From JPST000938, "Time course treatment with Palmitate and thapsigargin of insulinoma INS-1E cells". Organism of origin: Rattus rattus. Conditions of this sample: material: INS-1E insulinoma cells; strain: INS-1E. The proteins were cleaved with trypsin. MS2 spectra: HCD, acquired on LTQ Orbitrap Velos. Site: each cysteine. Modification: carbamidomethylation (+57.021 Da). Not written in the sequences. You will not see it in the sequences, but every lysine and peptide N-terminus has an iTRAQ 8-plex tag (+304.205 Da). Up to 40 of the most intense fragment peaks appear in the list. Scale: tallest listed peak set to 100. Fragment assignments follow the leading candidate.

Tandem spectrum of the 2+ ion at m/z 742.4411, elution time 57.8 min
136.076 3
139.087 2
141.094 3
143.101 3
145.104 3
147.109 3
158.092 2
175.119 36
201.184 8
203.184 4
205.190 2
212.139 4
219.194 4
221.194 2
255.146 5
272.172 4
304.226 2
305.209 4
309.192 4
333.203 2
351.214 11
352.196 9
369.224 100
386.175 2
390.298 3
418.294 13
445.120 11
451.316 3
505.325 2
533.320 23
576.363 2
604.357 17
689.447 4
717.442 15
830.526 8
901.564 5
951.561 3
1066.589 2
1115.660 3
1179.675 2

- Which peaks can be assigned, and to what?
  369.22 y3+, 175.12 y1+, 533.32 b2+, 604.36 b3+, 717.44 b4+, 418.29 b1+, 351.21 y3-H2O+, 352.20 y3-NH3+, 830.53 b5+, 255.15 y2-NH3+, 901.56 b6+, 305.21 intact tag, 272.17 y2+, 689.45 a4+, 390.30 a1+, 1115.66 b8+, 951.56 y9+, 158.09 y1-NH3+, 1066.59 y10+, 576.36 a3+, 505.33 a2+

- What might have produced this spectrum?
  IDALLAVDPPR
Estimated probability: 99%

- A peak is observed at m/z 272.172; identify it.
  m/z 272.172 is y2+: the last 2 residues (PR), charge 1+.